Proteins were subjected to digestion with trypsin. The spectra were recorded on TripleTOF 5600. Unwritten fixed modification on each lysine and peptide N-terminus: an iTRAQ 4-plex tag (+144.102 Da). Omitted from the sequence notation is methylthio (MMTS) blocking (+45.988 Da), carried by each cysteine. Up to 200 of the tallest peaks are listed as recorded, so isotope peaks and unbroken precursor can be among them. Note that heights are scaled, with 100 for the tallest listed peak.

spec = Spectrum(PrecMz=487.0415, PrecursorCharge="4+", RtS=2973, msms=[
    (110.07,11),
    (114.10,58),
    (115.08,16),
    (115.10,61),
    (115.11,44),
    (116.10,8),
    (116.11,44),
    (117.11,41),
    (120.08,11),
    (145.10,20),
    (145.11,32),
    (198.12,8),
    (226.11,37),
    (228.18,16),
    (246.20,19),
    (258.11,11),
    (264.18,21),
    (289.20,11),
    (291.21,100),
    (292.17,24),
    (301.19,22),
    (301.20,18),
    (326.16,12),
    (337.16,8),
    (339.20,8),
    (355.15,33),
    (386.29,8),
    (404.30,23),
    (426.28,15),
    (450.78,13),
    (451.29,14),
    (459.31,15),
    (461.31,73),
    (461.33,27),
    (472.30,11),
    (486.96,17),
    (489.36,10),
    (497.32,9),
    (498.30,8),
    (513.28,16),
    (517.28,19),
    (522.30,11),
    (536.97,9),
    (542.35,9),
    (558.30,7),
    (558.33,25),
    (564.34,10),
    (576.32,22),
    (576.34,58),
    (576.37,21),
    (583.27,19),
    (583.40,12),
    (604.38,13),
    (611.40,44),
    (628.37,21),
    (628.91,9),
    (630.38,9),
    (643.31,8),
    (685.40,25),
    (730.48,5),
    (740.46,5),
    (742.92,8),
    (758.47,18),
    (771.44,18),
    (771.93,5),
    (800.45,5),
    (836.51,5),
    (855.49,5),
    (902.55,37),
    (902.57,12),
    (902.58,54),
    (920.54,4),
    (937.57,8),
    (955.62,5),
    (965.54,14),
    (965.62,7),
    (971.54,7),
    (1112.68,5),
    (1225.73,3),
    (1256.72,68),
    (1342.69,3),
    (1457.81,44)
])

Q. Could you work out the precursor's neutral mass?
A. 1944.137 Da, found by subtracting 1.00728 from the m/z and multiplying the difference by 4.

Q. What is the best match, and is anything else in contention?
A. FPQLKPQEIDGIK, 0.99

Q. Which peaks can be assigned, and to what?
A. 114.10 (reporter), 115.11 (reporter), 116.11 (reporter), 117.11 (reporter), 120.08 (imm F), 145.11 (whole tag), 264.18 (a(1)), 291.21 (y(1)), 292.17 (b(1)), 404.30 (y(2)), 461.31 (y(3)), 513.28 (y(8)-H2O^2+), 522.30 (y(8)^2+), 558.33 (y(4)-H2O), 564.34 (b(7)^2+), 576.34 (y(4)), 611.40 (int(PQLK)), 630.38 (b(4)), 685.40 (b(9)^2+), 742.92 (b(10)^2+), 771.44 (b(11)^2+), 800.45 (y(6)-H2O), 836.51 (int(PQLKPQ)), 902.57 (b(5)), 1256.72 (b(8))

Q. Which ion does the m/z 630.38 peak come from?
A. That's b(4) at m/z 630.38, in other words the first 4 residues (FPQL), charge 1+.